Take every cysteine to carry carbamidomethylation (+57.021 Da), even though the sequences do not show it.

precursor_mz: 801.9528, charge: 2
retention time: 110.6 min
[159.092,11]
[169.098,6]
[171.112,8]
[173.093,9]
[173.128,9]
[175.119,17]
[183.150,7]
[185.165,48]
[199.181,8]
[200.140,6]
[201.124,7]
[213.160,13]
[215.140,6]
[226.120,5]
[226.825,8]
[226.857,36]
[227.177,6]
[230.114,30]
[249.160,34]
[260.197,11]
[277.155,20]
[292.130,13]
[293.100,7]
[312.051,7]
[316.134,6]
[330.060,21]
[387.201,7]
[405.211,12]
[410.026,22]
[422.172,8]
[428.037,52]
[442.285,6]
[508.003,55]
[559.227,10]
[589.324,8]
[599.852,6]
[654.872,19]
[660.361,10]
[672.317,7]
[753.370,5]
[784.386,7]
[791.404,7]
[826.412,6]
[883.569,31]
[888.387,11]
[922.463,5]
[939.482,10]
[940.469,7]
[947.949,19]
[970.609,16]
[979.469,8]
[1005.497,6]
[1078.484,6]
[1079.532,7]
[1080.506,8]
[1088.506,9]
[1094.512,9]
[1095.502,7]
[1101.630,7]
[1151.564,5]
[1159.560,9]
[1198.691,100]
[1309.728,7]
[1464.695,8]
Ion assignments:
y2 +IK: 260.197
y8: 883.569
y8++: 442.285
y9 +S: 970.609
y10 +M: 1101.630
y11 +P: 1198.691
y11++: 599.852
b2 +LY: 277.155
b3 +Q: 405.211
y12-NH3: 1309.728
y12-H2O++: 654.872
b3-H2O: 387.201
a2: 249.160
int PMS: 316.134
Proposed sequence: LYQPMSPSVLNLIK
Chance of being right: 85%
Modifications: none
Monoisotopic mass: 1601.8851 Da
Matched intensity: 31%
Bonds covered: 6 of 13
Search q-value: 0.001
Taxon: Escherichia coli
Observed mass: 1601.891 Da
Specificity: one end was not made by the enzyme

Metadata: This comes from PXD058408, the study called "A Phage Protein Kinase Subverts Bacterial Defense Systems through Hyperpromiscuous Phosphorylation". Species sampled: Escherichia coli. The sample: material: cells. Cleavage enzyme: trypsin. Fragmented by HCD.